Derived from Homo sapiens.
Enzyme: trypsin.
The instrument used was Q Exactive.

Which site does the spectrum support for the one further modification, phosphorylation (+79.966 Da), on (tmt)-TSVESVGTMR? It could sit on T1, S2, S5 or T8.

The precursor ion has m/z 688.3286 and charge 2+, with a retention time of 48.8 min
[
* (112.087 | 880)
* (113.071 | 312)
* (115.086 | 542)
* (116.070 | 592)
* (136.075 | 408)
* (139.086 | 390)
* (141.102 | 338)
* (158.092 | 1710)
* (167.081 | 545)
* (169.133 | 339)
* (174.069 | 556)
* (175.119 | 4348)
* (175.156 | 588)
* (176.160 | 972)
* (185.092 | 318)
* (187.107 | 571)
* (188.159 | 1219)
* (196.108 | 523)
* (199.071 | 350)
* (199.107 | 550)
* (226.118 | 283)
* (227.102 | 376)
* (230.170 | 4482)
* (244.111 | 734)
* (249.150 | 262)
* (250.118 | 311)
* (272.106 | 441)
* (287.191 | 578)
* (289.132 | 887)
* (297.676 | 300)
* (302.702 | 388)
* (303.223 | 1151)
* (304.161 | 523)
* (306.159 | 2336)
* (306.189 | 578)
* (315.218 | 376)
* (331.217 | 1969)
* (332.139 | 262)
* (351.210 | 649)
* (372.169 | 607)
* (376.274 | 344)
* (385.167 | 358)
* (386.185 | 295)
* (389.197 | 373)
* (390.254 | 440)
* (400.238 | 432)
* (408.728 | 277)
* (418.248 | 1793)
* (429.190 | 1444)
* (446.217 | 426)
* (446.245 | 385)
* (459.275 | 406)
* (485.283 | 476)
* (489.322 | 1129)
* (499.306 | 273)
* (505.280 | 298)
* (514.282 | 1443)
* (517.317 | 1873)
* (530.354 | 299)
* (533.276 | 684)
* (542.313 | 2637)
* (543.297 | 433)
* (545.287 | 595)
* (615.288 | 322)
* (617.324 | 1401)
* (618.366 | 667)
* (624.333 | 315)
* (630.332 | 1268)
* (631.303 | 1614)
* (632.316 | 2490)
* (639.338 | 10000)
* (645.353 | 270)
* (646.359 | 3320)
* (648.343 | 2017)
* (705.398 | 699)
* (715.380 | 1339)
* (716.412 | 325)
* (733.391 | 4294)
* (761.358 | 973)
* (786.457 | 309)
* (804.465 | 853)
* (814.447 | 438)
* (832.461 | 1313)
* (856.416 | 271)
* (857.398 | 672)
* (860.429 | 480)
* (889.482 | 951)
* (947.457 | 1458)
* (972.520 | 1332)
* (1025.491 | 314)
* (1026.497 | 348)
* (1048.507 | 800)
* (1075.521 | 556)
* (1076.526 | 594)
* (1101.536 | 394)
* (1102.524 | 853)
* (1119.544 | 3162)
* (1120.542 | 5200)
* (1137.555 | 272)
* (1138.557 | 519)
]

Ion(s) b5 at 733.391, b6 at 832.461 and b7 at 889.482: match for T8, no match for S5. A fit to b3 at 517.317, b4 at 646.359 and b5 at 733.391 is obtained with T8 and not with S2. A fit to b1 at 331.217, b4 at 646.359 and b5 at 733.391 is obtained with T8 and not with T1. T8 is the site: (tmt)-TSVESVGT(ph)MR.

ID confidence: near certain
Labelled peaks:
y1 +R	175.119
y2 +M	306.159
b1 +(tmt)-T	331.217
b2 +S	418.248
b3 +V	517.317
b4 +E	646.359
b5 +S	733.391
b6 +V	832.461
b7 +G	889.482
y1-NH3	158.092
y2-NH3	289.132
y3-H3PO4	389.197
y4-H3PO4	446.217
y5-H3PO4	545.287
y6-H3PO4	632.316
y7-H3PO4	761.358
y8-H3PO4	860.429
y9-H3PO4	947.457
b2-H2O	400.238
b3-H2O	499.306
b5-H2O	715.380
b6-H2O	814.447
b8-H3PO4	972.520
a1	303.223
a2	390.254
a3	489.322
a4	618.366
a5	705.398
a6	804.465
parent-H3PO4(2+)	639.338
internal-SV	187.107
imm. R-NH3	112.087
intact tag	230.170